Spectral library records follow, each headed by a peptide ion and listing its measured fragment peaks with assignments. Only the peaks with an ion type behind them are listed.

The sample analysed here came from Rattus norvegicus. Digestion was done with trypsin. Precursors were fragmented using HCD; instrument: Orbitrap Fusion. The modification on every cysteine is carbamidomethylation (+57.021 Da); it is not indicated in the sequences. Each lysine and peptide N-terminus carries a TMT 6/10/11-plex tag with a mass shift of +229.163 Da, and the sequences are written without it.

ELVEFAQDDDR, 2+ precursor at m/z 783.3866
120.081:196 [immonium F]
158.092:177 [y(1)-NH3]
175.119:859 [y(1)]
185.165:60 [internal LV-CO]
191.118:36 [internal FA-CO]
200.103:53 [internal AQ]
213.160:47 [internal LV]
219.113:29 [internal FA]
229.118:66 [internal VE]
230.170:619 [whole tag]
231.061:52 [internal DD]
244.093:34 [internal QD]
249.123:53 [internal EF-CO]
273.119:156 [y(2)-NH3]
277.118:37 [internal EF]
290.146:999 [y(2)]
315.130:38 [internal AQD]
331.218:384 [a(1)]
342.203:50 [internal LVE]
347.172:29 [internal FAQ]
359.213:832 [b(1)]
376.187:37 [internal VEF]
388.147:59 [y(3)-NH3]
405.173:342 [y(3)]
444.303:194 [a(2)]
472.297:585 [b(2)]
503.174:49 [y(4)-NH3]
520.200:45 [y(4)]
543.371:118 [a(3)]
571.366:418 [b(3)]
648.259:30 [y(5)]
672.414:108 [a(4)]
700.408:672 [b(4)]
719.295:76 [y(6)]
819.482:78 [a(5)]
847.477:252 [b(5)]
866.363:160 [y(7)]
918.514:79 [b(6)]
995.405:75 [y(8)]
1094.472:80 [y(9)]
1207.557:117 [y(10)]
Match confidence: very high

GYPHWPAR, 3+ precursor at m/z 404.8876
136.076:64 [immonium Y]
141.102:55 [internal PA-CO]
157.109:12 [y(1)-H2O]
158.093:61 [y(1)-NH3]
159.092:405 [immonium W]
169.097:40 [internal PA]
175.119:323 [y(1)]
207.124:39 [internal PH-CO]
229.130:60 [y(2)-NH3]
230.170:115 [whole tag]
235.119:34 [internal PH]
246.156:41 [y(2)]
259.197:49 [a(1)]
284.139:11 [internal WP]
287.192:319 [b(1)]
296.151:31 [internal HW-CO]
324.146:29 [internal HW]
325.199:32 [y(3)-H2O]
326.183:120 [y(3)-NH3]
333.678:12 [y(5)++]
342.688:14 [b(4)++]
343.209:352 [y(3)]
355.177:16 [internal WPA]
422.261:484 [a(2)]
450.255:999 [b(2)]
512.262:30 [y(4)-NH3]
519.313:13 [a(3)]
529.288:155 [y(4)]
547.309:58 [b(3)]
656.372:79 [a(4)]
666.347:33 [y(5)]
684.368:44 [b(4)]
763.400:12 [y(6)]
Match confidence: very high